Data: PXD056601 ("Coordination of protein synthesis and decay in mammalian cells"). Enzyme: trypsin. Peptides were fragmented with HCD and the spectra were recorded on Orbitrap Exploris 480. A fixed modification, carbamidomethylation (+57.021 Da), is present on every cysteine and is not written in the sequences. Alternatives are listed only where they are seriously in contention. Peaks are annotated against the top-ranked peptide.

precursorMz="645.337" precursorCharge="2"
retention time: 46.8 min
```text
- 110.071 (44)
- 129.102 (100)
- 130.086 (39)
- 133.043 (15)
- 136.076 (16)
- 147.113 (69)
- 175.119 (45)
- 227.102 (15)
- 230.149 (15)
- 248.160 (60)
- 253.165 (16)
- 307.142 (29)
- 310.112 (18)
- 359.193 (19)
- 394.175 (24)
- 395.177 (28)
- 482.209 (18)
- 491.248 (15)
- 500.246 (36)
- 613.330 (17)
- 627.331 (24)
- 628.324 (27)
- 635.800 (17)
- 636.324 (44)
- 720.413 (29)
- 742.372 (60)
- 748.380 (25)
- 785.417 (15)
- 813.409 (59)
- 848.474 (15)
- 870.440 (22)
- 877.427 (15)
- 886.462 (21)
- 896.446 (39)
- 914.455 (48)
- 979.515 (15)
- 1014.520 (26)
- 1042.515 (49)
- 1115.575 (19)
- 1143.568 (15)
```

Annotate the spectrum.
147.113 (y1 +K), 248.160 (y2 +T), 500.246 (b4), 613.330 (b5 +L), 742.372 (b6 +E), 813.409 (b7 +A), 914.455 (b8 +T), 1042.515 (b9 +Q), 1143.568 (b10 +T), 129.102 (y1-H2O), 130.086 (y1-NH3), 230.149 (y2-H2O), 359.193 (y3-NH3), 253.165 (b2-NH3), 896.446 (b8-H2O), 785.417 (a7), 886.462 (a8), 1014.520 (a9), 1115.575 (a10)

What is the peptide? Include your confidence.
IRDDLEATQTK
Est. probability: 0.99

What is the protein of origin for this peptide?
A-kinase anchor protein 9 (Akap9, Q70FJ1), residues 853 to 863.

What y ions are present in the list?
y1 and y2.

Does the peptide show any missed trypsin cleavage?
Cleavage was missed after R2, for a total of 1.

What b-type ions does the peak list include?
b4, b5, b6, b7, b8, b9 and b10.